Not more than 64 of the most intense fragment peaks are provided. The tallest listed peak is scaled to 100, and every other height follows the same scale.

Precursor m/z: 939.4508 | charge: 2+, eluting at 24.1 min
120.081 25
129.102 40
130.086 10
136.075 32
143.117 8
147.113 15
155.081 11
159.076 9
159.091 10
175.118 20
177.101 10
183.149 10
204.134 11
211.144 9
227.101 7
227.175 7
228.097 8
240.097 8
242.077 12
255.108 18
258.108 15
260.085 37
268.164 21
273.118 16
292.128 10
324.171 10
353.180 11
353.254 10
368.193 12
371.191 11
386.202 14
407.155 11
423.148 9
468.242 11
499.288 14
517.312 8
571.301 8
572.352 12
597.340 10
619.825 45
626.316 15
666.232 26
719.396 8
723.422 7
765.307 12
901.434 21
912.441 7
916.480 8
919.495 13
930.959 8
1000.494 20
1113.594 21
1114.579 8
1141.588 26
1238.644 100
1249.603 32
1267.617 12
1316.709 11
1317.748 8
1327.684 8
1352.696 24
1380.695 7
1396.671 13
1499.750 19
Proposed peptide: [Carbamidomethyl]-SDYQDVIVFQSATYGK
Estimated probability: 65%
Also possible: SD[Carbamidomethyl]YQDVIVFQSATYGK (confidence 10%)
The fragments leave the site open.
Neutral mass: 1876.887 Da
Assigned peaks, assuming the first: y1 (147.113) | y2 (204.134) | y4 (468.242) | y6 (626.316) | y8 (901.434) | y9 (1000.494) | y10 (1113.594) | y12 (1327.684) | b2 (260.085) | b3 (423.148) | b5 (666.232) | b6 (765.307) | y1-H2O (129.102) | y1-NH3 (130.086) | b2-H2O (242.077) | internal DYQ (407.155) | imm(F) (120.081) | imm(Y) (136.075)

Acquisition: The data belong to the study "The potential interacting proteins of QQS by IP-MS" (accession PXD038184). In terms of species, the sample is from Arabidopsis thaliana. Experimental condition: material: anthers; time: flower stage 12-15; extract: immunoprecipitate. Digestion protease: trypsin. Note that the data were acquired on LTQ with HCD fragmentation.